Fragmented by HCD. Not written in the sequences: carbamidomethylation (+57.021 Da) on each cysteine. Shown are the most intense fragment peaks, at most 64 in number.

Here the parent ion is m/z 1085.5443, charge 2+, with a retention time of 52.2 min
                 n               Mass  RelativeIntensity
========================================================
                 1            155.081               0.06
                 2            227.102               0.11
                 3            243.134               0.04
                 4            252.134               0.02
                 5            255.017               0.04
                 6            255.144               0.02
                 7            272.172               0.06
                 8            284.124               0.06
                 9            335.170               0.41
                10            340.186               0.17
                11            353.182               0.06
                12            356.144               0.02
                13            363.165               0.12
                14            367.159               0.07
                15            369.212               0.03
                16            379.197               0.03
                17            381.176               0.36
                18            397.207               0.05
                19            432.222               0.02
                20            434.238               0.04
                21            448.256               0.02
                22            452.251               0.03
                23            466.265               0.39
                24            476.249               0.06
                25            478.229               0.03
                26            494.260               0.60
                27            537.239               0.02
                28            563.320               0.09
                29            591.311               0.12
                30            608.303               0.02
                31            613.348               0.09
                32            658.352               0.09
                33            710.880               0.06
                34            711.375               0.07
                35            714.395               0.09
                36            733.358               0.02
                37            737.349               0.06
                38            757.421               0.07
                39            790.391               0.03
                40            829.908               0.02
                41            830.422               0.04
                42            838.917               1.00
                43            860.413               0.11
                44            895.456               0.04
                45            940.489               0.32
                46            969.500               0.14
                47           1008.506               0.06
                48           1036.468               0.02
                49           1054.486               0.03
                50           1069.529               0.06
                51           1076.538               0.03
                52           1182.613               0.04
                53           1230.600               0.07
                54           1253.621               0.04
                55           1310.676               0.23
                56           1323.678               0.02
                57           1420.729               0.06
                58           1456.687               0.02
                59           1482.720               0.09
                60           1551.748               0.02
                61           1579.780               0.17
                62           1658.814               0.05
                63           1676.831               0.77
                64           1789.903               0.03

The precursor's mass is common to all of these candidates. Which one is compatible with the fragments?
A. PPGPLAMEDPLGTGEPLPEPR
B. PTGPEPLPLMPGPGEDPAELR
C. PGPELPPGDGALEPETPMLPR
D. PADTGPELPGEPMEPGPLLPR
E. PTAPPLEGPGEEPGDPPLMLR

C - PGPELPPGDGALEPETPMLPR. Looking at matched b and y ions, we get 2 for A, 1 for B, 23 for C, 2 for D and 1 for E.

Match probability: 0.99
Annotated peaks: b2 (155.08), int PE (227.10), int EL (243.13), b3 (252.13), y2-17 (255.14), y2 (272.17), int GPE (284.12), int PEL (340.19), a4 (353.18), int EPE (356.14), b4-18 (363.17), int PPGD (367.16), b4 (381.18), int GPEL (397.21), a5 (466.27), b5-18 (476.25), b5 (494.26), a6 (563.32), b6 (591.31), y5 (613.35), y6 (714.40), y14-17^2 (733.36), y15^2 (790.39), y16-18^2 (829.91), y16^2 (838.92), b9 (860.41), y17^2 (895.46), y8 (940.49), y19^2 (1008.51), y9 (1069.53), parent-18^2 (1076.54), y10 (1182.61), b13 (1230.60), y12 (1310.68), b15 (1456.69), y14 (1482.72), y15 (1579.78), y16-18 (1658.81), y16 (1676.83), y17 (1789.90)